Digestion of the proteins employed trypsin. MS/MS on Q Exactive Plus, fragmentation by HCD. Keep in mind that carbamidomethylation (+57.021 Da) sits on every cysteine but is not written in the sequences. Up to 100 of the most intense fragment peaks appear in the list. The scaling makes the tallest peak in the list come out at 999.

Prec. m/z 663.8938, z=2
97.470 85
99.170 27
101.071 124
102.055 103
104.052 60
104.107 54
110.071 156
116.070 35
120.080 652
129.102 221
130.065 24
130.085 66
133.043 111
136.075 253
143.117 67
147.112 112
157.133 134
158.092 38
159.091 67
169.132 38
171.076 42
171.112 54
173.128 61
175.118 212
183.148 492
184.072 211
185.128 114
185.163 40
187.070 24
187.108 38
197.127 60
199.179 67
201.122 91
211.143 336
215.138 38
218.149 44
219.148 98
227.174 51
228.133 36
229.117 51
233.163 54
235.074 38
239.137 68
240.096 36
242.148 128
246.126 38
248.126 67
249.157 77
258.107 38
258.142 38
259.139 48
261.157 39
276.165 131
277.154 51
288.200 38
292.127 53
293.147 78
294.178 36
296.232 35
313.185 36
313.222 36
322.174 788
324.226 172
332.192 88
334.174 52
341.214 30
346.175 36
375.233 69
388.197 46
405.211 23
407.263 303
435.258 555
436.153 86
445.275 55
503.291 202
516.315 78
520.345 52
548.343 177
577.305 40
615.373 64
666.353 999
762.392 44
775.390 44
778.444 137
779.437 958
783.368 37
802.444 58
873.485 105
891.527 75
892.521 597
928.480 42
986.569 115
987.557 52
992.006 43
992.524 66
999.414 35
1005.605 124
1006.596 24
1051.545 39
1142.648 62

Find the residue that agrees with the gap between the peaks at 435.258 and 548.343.
The residue mass of leucine or isoleucine (L/I) is 113.084, which matches the gap of 113.085.

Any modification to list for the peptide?
Yes. Present: cyclisation to pyroglutamate on the N-terminus.

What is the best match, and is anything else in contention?
[Gln->pyro-Glu]-QLPLLLYQVTR
ID confidence: almost certain, 99%

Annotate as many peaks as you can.
101.071 imm. Q, 136.075 imm. Y, 158.092 y1-17, 173.128 internal VT-28, 175.118 y1, 183.148 internal LP-28, 197.127 a2, 199.179 internal LL-28, 201.122 internal VT, 211.143 internal LP, 227.174 internal LL, 228.133 internal QV, 249.157 internal LY-28, 259.139 y2-17, 276.165 y2, 277.154 internal LY, 292.127 internal YQ, 294.178 a3, 322.174 b3, 324.226 internal LPL, 375.233 y3, 405.211 internal LYQ, 407.263 a4, 435.258 b4, 503.291 y4, 520.345 a5, 548.343 b5, 666.353 y5, 779.437 y6, 892.521 y7, 1005.605 y8